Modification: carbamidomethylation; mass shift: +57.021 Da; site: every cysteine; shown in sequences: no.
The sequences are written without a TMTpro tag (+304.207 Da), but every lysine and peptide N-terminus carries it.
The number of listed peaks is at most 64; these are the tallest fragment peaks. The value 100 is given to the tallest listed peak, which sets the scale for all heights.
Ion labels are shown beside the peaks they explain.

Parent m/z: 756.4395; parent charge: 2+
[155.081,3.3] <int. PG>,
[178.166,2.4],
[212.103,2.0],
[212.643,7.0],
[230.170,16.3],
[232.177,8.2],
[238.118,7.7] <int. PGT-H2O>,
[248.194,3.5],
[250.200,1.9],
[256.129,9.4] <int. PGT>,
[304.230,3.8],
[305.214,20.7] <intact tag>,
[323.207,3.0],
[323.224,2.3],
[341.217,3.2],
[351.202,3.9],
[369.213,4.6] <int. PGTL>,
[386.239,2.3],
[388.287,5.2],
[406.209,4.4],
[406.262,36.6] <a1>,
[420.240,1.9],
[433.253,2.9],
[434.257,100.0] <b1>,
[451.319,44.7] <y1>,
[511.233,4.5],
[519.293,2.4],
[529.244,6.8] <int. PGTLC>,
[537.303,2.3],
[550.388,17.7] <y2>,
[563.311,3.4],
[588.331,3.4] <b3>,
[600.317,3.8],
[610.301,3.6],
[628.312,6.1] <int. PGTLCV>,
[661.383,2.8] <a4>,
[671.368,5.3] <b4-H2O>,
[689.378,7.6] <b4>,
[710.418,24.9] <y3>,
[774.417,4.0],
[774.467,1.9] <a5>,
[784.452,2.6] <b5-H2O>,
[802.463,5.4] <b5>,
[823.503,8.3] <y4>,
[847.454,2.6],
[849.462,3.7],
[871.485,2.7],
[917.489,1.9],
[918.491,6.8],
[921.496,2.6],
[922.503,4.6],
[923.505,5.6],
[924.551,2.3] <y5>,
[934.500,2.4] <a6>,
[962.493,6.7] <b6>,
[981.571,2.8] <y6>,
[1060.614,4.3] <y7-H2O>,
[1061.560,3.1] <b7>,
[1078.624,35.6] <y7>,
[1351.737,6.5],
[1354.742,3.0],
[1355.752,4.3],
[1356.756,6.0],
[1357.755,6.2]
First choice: EPGTLCVK (confident)
Molecular formula: C54[13C]14H116N12[15N]4O19S
Precursor error: -2.0 ppm
Matched intensity: 71%
Bonds covered: 7 of 7
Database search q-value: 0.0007
Observed mass: 1510.864 Da
Residues whose order the peaks leave open: none

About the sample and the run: The sample originates from Rattus norvegicus. The enzyme used for digestion was trypsin. Measured on Orbitrap Fusion (HCD).